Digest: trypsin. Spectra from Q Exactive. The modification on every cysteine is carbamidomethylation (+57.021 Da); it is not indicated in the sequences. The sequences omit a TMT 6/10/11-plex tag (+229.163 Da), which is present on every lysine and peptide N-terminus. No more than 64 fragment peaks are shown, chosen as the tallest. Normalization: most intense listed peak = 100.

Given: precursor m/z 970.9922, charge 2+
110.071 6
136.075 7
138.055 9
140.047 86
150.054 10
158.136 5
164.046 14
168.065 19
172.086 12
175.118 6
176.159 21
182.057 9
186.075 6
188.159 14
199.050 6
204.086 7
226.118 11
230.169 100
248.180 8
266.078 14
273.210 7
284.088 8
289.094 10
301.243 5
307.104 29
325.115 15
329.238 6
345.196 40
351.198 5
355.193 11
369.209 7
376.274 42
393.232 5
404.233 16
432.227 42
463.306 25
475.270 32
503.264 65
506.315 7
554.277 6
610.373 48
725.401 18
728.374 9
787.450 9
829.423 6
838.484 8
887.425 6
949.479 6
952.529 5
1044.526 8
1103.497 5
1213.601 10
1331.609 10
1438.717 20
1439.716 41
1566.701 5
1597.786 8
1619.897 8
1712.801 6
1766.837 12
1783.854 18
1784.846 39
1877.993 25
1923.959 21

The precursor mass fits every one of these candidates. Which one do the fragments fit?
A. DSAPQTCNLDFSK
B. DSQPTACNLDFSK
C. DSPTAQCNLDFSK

Option A: DSAPQTCNLDFSK. Count the b and y ions that match: 15 for A, 11 for B and 11 for C.

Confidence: confident
Peak annotations:
376.274  y1
463.306  y2
610.373  y3
725.401  y4
838.484  y5
952.529  y6
1213.601  y8
1438.717  y10
345.196  b1
432.227  b2
503.264  b3
728.374  b5
829.423  b6
1103.497  b8
1331.609  b10
404.233  a2
475.270  a3
230.169  intact tag